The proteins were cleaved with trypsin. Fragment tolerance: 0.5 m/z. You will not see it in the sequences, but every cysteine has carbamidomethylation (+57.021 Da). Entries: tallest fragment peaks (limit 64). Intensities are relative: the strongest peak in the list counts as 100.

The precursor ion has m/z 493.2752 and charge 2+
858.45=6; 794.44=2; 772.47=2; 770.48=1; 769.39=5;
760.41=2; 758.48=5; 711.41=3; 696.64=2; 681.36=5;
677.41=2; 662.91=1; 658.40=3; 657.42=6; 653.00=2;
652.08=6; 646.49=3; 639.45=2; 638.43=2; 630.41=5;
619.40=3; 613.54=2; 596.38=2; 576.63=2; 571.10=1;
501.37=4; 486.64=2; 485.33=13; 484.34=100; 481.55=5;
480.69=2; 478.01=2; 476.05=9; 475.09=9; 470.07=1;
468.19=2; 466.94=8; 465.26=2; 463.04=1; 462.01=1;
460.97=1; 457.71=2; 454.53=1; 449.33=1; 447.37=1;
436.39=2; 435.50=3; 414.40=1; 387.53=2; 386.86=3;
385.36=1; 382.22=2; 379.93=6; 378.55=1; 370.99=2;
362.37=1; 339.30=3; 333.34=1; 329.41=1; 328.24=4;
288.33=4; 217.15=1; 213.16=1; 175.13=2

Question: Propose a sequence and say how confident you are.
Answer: QVQENVLR
Posterior probability: 99%

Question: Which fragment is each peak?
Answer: {"y1": 175.13, "y2": 288.33, "a3": 328.24, "b3-NH3": 339.30, "b4-NH3": 468.19, "precursor-H2O++": 484.34, "y4": 501.37, "y5": 630.41, "b6-NH3": 681.36, "y6": 758.48, "b7-NH3": 794.44}

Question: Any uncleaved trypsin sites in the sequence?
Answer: No missed cleavages.

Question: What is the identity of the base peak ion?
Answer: Assignment for m/z 484.34: precursor-H2O++, i.e. the whole peptide after loss of water.